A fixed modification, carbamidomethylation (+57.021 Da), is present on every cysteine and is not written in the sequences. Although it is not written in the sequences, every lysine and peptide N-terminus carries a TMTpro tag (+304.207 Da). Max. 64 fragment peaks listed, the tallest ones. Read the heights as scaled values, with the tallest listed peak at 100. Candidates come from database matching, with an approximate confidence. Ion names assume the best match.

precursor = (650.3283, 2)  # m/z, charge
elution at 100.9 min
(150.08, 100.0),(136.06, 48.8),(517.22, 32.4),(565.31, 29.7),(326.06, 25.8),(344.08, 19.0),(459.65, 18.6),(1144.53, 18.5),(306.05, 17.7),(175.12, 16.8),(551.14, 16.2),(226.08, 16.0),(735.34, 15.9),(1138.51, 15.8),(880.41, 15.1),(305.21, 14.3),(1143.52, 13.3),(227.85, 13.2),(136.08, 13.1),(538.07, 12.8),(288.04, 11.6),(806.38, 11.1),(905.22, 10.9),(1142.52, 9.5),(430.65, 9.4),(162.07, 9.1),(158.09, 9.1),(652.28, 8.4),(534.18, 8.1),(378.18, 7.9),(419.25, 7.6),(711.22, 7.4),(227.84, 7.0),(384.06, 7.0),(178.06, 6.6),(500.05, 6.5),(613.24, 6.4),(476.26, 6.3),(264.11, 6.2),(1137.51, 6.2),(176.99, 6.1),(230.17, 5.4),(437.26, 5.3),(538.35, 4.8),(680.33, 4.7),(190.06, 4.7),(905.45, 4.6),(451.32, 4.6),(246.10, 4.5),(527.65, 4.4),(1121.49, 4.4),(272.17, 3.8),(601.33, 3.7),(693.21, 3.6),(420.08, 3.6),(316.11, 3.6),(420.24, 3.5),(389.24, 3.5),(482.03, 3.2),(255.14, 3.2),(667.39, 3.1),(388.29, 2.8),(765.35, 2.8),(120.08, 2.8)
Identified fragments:
136.08,immonium Y
158.09,y1-NH3
175.12,y1
305.21,cleaved tag
378.18,y3-NH3
420.24,b1
476.26,y4-H2O
565.31,y5
680.33,y6
735.34,b4
806.38,b5
880.41,y8
905.45,b6
Proposed peptides:
1. DAEDAVYGR [0.99]
PTMs: only the fixed ones | Theoretical neutral mass: 1298.6427 Da | Precursor mass error: -0.5 ppm | Backbone bonds with an ion: 6 of 8 | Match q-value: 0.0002 | Protein match: Serine/arginine-rich splicing factor 1 (SRSF1, Q07955) | Protein positions: 66-74 | Taxon: Homo sapiens | Measured neutral mass: 1298.642 Da

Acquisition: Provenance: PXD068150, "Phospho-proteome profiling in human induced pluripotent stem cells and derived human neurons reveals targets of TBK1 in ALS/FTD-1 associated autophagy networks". The sample derives from Homo sapiens. Experimental condition: method: TMTpro 18-plex, Orbitrap HCD MS2. The peptides result from digestion with trypsin. The technique used to fragment the peptides was HCD.